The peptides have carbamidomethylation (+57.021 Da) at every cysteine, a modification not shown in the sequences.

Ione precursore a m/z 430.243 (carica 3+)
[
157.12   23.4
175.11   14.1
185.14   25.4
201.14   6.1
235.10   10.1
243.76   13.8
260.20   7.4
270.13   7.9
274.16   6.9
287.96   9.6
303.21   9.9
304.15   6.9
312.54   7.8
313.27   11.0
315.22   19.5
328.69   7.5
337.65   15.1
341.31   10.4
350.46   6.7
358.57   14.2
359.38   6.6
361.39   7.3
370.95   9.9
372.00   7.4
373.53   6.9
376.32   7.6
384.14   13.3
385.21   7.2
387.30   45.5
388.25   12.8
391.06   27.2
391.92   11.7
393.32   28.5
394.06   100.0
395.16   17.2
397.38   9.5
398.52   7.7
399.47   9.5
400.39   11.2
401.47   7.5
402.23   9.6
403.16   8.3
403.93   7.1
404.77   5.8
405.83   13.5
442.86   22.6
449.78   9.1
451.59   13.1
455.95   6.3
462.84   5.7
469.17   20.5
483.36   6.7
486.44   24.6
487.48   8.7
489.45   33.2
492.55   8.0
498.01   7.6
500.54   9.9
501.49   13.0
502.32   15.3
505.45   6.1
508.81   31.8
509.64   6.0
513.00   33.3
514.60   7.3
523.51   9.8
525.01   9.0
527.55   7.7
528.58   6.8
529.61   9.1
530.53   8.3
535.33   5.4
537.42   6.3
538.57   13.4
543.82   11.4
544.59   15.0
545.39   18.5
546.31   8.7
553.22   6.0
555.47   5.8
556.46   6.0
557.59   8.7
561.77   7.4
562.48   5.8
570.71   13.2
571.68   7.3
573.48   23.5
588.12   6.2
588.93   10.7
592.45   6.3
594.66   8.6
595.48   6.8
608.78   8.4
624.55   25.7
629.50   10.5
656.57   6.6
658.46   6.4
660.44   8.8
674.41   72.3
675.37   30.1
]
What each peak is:
y1 +R 175.11
y3 +VI 387.30
y4 +V 486.44
y5 +S 573.48
y6 +S 660.44
b3 +RLA 341.31
b5^2 +QC 315.22
a3 313.27
b9^2 or y9-18^2 501.49
y3 iso1 388.25
y4 iso1 487.48
Plausible peptides:
#1 RLAQCSSVVIR: 0.99
Chemical formula: C53H97N19O16S | Calculated mass: 1287.7081 Da | Explained intensity: 14% | Bond coverage: 6 of 10 | Observed mass: 1287.707 Da | Order taken from the database: R1-A3, Q4-C5, V9-I10

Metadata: The study covers Mus musculus and Rattus norvegicus. Sample details: material: brain membrane fraction; genotype: NRX3 knockout; treatment: affinity purification with anti-NRX3; method: Orbitrap Elite, CID top10. The digestion used trypsin. The method of fragmentation was CID. Fragment m/z values are accurate only to about 0.5.